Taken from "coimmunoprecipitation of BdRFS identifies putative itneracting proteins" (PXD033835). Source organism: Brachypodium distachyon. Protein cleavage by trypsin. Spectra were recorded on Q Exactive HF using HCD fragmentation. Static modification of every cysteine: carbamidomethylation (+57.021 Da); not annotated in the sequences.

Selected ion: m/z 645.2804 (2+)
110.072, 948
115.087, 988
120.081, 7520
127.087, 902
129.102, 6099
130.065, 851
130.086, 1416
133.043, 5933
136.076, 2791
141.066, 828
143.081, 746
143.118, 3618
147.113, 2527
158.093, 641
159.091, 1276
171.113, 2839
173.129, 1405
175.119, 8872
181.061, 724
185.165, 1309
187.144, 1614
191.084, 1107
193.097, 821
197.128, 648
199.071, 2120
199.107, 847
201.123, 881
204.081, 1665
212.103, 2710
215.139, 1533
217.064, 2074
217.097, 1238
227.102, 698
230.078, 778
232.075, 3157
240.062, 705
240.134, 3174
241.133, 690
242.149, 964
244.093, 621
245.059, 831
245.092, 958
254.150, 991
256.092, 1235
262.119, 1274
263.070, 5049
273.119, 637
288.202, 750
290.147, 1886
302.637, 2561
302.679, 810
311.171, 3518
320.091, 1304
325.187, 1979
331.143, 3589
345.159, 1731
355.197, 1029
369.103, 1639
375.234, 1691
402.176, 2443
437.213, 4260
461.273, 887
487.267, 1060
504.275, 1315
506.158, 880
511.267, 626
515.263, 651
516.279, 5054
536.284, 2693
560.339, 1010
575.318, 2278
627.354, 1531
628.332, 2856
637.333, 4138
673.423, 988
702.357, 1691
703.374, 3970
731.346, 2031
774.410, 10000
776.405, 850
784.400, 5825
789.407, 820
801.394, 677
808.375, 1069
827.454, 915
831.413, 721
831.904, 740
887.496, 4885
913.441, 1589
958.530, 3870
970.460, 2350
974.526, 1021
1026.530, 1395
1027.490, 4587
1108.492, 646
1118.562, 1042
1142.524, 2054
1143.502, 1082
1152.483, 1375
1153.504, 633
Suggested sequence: M[+15.9949]DGGEFTVFDR
Estimated confidence: 0.99
Formula: C55H80N14O20S; Monoisotopic mass: 1288.5394 Da; Explained intensity: 30%; Bonds covered: 10 of 10; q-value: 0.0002; Protein: Inositol-1-monophosphatase (LOC100823772, I1HXP2); Taxon: Brachypodium distachyon; Order not fixed by the main ion series: none
Peak labels:
175.119,y1
290.147,y2
437.213,y3
536.284,y4
637.333,y5
784.400,y6
913.441,y7
970.460,y8
1027.490,y9
1142.524,y10
263.070,b2
320.091,b3
506.158,b5
158.093,y1-17
273.119,y2-17
199.071,b2-64
245.059,b2-18
256.092,b3-64
230.078,internal-DGG
244.093,internal-GGE
120.081,imm(F)